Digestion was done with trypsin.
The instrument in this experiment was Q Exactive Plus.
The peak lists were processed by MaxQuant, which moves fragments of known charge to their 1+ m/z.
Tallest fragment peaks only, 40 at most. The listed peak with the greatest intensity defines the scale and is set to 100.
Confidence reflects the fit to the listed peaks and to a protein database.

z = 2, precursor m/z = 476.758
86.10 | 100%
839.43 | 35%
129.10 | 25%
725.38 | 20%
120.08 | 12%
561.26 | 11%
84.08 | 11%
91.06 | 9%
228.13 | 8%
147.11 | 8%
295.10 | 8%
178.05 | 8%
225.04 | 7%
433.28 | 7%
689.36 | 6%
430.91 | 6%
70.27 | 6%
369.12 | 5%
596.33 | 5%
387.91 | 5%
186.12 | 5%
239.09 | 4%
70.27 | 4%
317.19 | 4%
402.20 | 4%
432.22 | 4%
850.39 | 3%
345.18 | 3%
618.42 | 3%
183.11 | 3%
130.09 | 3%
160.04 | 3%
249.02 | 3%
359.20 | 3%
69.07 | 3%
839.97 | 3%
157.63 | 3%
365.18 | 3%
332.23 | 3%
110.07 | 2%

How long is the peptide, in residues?
8 amino acid residues.

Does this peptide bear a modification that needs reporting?
Nope.

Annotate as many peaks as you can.
ion	m/z
y1+	147.11
y3+	332.23
y4+	433.28
y5+	596.33
y6+	725.38
y7+	839.43
b2+	228.13
y1-H2O+	129.10
y1-NH3+	130.09
internal GK	186.12
imm K-NH3	84.08
imm L/I	86.10

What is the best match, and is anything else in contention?
INEYTGKK (99%)

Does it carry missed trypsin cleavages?
n = 1; after K7.

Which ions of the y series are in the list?
y1, y3, y4, y5, y6 and y7.